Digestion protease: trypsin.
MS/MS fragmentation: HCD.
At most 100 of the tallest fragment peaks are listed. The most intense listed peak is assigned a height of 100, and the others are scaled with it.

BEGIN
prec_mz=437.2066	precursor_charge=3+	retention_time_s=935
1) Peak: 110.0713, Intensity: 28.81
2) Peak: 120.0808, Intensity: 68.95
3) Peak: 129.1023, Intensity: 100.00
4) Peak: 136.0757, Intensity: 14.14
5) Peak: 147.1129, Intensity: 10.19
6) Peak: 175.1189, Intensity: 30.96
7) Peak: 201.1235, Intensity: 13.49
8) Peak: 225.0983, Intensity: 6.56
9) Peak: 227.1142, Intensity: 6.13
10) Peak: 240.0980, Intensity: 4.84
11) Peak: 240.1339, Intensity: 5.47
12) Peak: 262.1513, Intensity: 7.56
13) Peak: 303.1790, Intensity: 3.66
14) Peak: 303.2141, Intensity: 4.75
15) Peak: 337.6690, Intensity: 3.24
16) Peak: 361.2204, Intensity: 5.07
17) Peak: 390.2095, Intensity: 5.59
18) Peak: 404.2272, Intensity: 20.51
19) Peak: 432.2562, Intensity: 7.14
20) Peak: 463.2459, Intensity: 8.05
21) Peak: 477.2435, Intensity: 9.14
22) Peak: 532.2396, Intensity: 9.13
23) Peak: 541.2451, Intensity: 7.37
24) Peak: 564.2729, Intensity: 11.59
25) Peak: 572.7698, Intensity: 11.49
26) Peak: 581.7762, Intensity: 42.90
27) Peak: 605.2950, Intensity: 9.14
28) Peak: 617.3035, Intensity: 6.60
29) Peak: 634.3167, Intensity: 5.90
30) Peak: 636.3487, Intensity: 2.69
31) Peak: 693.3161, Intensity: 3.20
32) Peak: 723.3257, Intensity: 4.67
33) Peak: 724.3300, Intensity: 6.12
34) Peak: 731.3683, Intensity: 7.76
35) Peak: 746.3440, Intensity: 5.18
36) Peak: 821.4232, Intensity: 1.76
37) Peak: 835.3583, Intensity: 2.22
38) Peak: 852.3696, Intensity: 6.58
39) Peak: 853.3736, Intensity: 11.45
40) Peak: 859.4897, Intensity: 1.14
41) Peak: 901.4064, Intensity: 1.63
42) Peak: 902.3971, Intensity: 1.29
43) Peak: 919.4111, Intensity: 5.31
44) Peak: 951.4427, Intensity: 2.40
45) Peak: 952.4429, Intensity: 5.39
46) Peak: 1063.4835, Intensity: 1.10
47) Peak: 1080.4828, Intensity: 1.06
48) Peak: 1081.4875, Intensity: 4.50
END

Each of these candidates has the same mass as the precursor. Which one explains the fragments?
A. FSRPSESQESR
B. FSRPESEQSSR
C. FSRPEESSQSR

It's C: FSRPEESSQSR.

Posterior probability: 0.90
What each peak is:
120.0808	immonium F
581.7762	y10(2+)
175.1189	y1
564.2729	y5
572.7698	y10-H2O(2+)
477.2435	y4
262.1513	y2
617.3035	b5
390.2095	y3
919.4111	y8
746.3440	b6
693.3161	y6
901.4064	y8-H2O
902.3971	b8-H2O